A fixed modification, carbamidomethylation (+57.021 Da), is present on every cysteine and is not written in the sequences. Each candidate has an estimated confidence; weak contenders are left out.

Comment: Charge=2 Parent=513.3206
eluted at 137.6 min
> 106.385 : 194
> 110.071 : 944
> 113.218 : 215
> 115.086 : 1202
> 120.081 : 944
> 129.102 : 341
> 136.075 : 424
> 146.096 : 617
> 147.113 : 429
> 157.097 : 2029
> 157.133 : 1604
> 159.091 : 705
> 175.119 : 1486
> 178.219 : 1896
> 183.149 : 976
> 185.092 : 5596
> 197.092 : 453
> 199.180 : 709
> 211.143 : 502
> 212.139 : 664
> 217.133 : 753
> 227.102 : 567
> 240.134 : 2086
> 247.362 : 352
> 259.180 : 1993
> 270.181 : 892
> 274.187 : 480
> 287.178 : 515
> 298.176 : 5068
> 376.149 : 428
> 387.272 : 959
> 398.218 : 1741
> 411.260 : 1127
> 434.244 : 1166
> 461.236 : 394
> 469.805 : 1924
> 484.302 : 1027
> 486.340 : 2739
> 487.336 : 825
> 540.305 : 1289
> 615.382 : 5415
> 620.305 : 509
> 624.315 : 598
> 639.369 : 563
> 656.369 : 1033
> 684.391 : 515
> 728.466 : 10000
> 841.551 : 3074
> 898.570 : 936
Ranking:
1) SPLIVEIVR (confidence 95%)
Modified residues: none
Elemental formula: C47H84N12O13
Monoisotopic mass: 1024.6281 Da
Intensity explained: 57%
Bonds covered: 7 of 8
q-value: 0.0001
From protein: Leucine-zipper-like transcriptional regulator 1 (LZTR1, Q8N653)
Position in protein: 622-630
Observed mass: 1024.627 Da
Annotation:
157.097: a2
175.119: y1
183.149: int. PL-CO
185.092: b2
211.143: int. PL
270.181: a3
274.187: y2
298.176: b3
387.272: y3
411.260: b4
469.805: y8++
615.382: y5
639.369: b6
728.466: y6
841.551: y7

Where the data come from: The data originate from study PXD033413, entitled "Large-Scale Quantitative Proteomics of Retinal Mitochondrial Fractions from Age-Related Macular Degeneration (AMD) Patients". Sample: Homo sapiens. Recorded for this sample: material: retinal pigment epithelium, organelle-enriched fraction; clinical group: early AMD (Minnesota Grading System stage 2). Proteolytic enzyme: trypsin. Mass spectrometer: Orbitrap Fusion Lumos.